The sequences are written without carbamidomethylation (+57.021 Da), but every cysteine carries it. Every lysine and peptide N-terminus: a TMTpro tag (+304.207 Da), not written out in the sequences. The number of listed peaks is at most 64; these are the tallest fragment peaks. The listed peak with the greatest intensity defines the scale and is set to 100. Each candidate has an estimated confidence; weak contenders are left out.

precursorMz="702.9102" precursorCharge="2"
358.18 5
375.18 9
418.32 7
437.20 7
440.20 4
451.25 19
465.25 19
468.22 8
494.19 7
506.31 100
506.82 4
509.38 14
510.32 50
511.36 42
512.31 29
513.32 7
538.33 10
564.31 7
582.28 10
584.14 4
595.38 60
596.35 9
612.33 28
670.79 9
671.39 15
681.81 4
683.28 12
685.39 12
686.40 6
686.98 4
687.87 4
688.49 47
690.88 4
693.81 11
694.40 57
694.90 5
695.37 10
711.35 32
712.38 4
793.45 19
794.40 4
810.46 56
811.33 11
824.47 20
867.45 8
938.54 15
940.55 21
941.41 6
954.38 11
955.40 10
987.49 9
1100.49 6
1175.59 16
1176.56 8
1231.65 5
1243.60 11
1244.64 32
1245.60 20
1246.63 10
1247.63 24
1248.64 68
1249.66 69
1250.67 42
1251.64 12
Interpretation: CFVVGSK (99%)
Mods: only the fixed ones
Precursor mass error: -2.4 ppm
Share of listed intensity explained: 33%
Backbone bonds with an ion: 6 of 6
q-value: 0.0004
Source protein: Periodic tryptophan protein 2 homolog (PWP2, Q15269)
Position in protein: 158-164
Residues the ladder does not order: none
Ions assigned:
451.25,y1 +K
538.33,y2 +S
595.38,y3 +G
694.40,y4 +V
793.45,y5 +V
940.55,y6 +F
465.25,b1 +C
612.33,b2 +F
711.35,b3 +V
810.46,b4 +V
867.45,b5 +G
954.38,b6 +S
437.20,a1
683.28,a3
693.81,precursor-H2O++
596.35,y3 isotope
712.38,b3 isotope
794.40,y5 isotope
811.33,b4 isotope
941.41,y6 isotope

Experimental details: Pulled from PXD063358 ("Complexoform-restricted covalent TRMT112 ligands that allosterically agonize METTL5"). Organism(s): Homo sapiens. The protein sample was treated with trypsin for digestion. Fragmentation | CID. Low-resolution MS/MS; allow 0.5 m/z on fragment masses.